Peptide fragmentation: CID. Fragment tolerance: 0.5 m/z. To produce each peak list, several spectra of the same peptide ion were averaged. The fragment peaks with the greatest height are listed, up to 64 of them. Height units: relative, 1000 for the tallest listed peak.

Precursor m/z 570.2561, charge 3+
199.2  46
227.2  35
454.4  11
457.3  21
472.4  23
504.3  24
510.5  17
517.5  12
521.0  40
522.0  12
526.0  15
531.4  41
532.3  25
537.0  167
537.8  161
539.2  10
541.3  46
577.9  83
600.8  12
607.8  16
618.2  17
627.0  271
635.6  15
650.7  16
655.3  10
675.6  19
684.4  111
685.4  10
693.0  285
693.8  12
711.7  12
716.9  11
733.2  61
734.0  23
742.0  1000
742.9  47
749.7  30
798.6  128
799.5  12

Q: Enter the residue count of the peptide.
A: A total of 14 residues.

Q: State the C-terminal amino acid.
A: R, that is, arginine.

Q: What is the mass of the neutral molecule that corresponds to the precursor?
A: By the relation M = (m/z − 1.00728) × 3, M is 1707.746 Da.

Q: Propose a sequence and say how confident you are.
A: IIDDPNNS[Phospho]DNDIKR
Confidence: confident, 99%
Runners-up: nothing close

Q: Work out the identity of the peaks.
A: 199.2 a2 | 227.2 b2 | 457.3 b4 | 472.4 y8-H3PO4++ | 531.4 y4 | 577.9 y10-H3PO4++ | 627.0 y10++ | 684.4 y11++ | 693.0 y12-H3PO4++ | 742.0 y12++ | 749.7 y13-H3PO4++ | 798.6 y13++

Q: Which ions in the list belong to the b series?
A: b2 and b4.

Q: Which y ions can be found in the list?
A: y4, y10, y11, y12 and y13.